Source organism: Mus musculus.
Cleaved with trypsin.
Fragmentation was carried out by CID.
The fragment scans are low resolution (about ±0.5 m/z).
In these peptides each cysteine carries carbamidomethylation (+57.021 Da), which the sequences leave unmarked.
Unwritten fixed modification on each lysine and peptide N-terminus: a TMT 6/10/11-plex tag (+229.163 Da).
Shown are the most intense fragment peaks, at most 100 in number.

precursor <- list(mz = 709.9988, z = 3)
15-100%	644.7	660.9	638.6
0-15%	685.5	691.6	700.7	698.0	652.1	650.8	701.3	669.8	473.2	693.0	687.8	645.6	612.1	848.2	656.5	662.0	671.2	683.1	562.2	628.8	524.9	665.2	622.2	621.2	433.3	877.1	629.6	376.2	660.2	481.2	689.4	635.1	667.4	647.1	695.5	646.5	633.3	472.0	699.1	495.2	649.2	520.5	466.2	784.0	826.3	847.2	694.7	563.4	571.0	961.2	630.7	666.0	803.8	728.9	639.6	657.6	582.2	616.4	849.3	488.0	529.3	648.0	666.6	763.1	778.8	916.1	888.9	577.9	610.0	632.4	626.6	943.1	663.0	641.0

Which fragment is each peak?
691.6: y4; 644.7: b2 +KG; 877.1: b12^2+; 645.6: b2 isotope

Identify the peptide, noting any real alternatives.
KGSAEGS[Phospho]S[Phospho]DEEGK
Match probability: 90%